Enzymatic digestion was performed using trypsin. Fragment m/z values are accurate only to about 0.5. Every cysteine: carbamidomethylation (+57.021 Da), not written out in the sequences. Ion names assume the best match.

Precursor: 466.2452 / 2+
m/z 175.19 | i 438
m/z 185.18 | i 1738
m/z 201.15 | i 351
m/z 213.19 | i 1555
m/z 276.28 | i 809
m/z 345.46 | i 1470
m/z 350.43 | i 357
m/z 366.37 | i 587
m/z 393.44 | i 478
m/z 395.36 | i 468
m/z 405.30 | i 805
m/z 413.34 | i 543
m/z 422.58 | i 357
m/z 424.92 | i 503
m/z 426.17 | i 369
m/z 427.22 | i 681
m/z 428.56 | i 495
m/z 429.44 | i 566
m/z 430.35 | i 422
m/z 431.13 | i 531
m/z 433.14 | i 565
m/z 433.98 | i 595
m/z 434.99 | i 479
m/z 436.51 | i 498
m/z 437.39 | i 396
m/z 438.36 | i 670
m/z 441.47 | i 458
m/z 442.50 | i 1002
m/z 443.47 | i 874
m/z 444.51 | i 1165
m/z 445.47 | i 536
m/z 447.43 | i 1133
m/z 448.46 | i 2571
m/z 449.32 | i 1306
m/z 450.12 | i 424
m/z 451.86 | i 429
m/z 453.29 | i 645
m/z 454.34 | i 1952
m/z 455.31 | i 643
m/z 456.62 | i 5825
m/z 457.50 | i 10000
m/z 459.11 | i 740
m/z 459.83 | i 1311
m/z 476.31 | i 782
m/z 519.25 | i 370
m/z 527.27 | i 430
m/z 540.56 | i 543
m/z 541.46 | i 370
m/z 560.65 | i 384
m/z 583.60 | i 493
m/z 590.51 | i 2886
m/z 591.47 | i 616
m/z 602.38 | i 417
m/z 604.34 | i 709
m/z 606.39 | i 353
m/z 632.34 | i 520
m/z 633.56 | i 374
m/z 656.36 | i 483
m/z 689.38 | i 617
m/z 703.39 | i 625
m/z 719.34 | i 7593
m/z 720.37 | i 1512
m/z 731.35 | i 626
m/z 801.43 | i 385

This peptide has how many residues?
Peptide length = 8 residues.

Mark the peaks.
{"y1 +R": 175.19, "y2 +T": 276.28, "y3 +E": 405.30, "y4 +A": 476.31, "y5 +Q": 604.34, "y6 +D": 719.34, "b2 +LV": 213.19, "b5 +DQA": 527.27, "b6 +E": 656.36, "y7-NH3": 801.43, "b4-H2O": 438.36, "a2": 185.18, "precursor-H2O(2+)": 457.50, "y6 iso1": 720.37}

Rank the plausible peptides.
#1 LVDQAETR (secure)

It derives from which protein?
Neural-cadherin (CGI_10014372, K1Q7G7), residues 1850 to 1857; number of other genes with the same peptide: 2.